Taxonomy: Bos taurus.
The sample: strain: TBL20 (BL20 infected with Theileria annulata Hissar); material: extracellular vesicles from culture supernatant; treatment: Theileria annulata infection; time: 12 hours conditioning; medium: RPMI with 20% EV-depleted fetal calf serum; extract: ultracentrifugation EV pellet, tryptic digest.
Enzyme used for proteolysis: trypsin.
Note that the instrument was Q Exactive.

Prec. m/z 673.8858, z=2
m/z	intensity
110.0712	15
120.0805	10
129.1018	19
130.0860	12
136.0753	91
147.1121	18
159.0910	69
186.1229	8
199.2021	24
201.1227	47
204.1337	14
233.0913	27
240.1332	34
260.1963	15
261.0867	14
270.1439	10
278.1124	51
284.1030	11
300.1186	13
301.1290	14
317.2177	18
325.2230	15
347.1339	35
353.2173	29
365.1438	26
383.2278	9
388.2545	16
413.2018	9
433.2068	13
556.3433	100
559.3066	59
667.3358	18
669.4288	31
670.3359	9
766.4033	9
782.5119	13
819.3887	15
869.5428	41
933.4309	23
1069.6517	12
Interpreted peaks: 147.11 y1 +K | 204.13 y2 +G | 317.22 y3 +L | 388.25 y4 +A | 556.34 y6 +PA | 669.43 y7 +L | 782.51 y8 +I | 869.54 y9 +S | 1069.65 y11 +SL | 278.11 b2 +YN | 365.14 b3 +S | 129.10 y1-H2O | 130.09 y1-NH3 | 186.12 y2-H2O | 261.09 b2-NH3 | 347.13 b3-H2O | 201.12 internal-SL | 240.13 internal-PAA | 353.22 internal-LPAA | 136.08 immonium Y
Peptide candidates:
  YNSLSILPAALGK (high)
PTMs: none
Mass error: -2.6 ppm
Share of listed intensity explained: 62%
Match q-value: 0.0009
Source protein: Prostamide/prostaglandin F synthase (PRXL2B, Q58CY6)
Protein positions: 108-120
Taxon: Bos taurus
Precursor neutral mass: 1345.757 Da